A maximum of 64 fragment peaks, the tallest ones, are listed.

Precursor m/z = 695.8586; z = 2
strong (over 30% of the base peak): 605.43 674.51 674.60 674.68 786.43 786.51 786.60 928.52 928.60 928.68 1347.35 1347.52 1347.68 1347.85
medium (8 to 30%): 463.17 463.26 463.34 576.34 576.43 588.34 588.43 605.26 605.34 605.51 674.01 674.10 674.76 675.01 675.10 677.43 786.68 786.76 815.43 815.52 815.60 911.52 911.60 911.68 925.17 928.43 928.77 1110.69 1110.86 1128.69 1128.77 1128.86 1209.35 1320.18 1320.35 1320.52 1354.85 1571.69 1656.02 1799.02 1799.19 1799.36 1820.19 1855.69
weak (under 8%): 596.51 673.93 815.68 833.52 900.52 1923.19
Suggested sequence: LVDNYPIISIED
Confidence: 65%
Other contenders: something unlisted [35%]
Ions assigned:
y4: 463.26
y5: 576.34
b5-NH3: 588.34
b5: 605.43
y7: 786.51
b7: 815.60
a8: 900.52
b8-NH3: 911.60
b8: 928.60
b10-H2O: 1110.69
b10: 1128.77

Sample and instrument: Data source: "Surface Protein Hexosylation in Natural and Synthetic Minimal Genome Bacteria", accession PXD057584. Organisms in this study: Mycoplasmoides genitalium G37 and Mycoplasma mycoides subsp. capri str. GM12. Experimental condition: strain: JCVI-Syn3A; material: membrane-enriched cell fraction; genotype: synthetic minimal genome; medium: SP4 medium with 3 mg/mL maltose; time: stationary phase; extract: trypsin/Lys-C digest, C18 cleanup. The protease used was trypsin. Data acquired on LTQ Orbitrap Velos Pro. Fragments were measured at unit resolution, so match them within 0.5 m/z.